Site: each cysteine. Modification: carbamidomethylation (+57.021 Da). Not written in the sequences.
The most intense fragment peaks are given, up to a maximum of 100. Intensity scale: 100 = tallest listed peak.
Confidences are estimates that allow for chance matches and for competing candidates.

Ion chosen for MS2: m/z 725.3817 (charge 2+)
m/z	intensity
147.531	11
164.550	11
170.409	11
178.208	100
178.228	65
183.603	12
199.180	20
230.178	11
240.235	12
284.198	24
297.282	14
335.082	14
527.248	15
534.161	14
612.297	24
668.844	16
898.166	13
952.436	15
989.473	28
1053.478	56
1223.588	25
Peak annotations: [(952.436, "y6"), (1053.478, "y7 +T"), (527.248, "y7++"), (1223.588, "y9 +GI"), (612.297, "y9++"), (668.844, "y10++ +L"), (284.198, "b3 +LLG"), (199.180, "a2")]
Putative peptide: LLGITK(+114.04)ECVM(+15.99)R
Reliability: 0.99
Runners-up: none
Error: +0.6 ppm
Protein's organism: Homo sapiens
Residues the ladder does not order: K6-R11

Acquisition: The sample was taken from Homo sapiens. Sample details: strain: HEK293T; material: cells; extract: K-ε-GG ubiquitin remnant peptide enrichment. Proteolytic enzyme: trypsin. Setup: Orbitrap Fusion Lumos, HCD.